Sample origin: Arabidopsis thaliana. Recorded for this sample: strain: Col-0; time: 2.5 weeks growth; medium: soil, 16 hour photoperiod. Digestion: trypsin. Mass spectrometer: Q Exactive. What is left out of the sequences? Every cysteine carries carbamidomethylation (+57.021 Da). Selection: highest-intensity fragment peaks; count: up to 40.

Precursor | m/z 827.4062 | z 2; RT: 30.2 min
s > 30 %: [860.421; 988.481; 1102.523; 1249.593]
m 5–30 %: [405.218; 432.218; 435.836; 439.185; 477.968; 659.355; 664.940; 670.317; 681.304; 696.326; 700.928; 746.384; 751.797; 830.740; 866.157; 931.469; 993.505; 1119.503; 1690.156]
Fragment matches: y(3)+ 432.218, y(5)+ 659.355, y(6)+ 746.384, y(7)+ 860.421, y(8)+ 931.469, y(9)+ 988.481, y(10)+ 1102.523, y(11)+ 1249.593, b(3)+ 405.218
Top hit: IYQFNGANSNIQER
Confidence: 99%
Calculated mass: 1652.7907 Da; Precursor mass error: +4.3 ppm; Observed mass: 1652.798 Da